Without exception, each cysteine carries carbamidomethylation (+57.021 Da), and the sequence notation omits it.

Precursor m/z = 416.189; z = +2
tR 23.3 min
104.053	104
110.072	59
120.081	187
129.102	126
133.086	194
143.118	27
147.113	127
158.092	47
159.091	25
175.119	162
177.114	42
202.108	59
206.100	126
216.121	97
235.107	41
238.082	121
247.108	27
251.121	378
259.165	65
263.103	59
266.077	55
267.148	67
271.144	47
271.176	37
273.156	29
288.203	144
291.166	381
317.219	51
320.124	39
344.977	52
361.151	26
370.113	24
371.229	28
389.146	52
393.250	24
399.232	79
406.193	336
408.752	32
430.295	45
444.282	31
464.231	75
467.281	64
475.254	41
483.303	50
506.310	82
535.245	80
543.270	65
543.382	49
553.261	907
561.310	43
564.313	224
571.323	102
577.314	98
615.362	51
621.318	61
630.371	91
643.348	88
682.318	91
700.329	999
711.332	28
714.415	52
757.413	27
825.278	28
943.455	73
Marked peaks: 700.33 -> y6; 553.26 -> y5; 291.17 -> y3; 251.12 -> a2; 406.19 -> y4; 120.08 -> Imm-F; 147.11 -> y1; 129.10 -> y1-H2O; 104.05 -> Imm-M; 682.32 -> y6-H2O; 535.25 -> y5-H2O; 263.10 -> int(FD); 235.11 -> int(FD-CO); 320.12 -> int(FDG); 273.16 -> y3-H2O
Match: MFFDGSK 99%
Modified residues: none; Intensity explained: 55%; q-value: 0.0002; Measured neutral mass: 830.363 Da; Residues the ladder does not order: G5-S6

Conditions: The sample material stems from Chlamydomonas reinhardtii. Experimental condition: material: cells, membrane-enriched pellet; treatment: UV-B; time: 16 h; medium: High Salt Medium. Digestion enzyme: trypsin. The mass spectrometer was Q Exactive HF.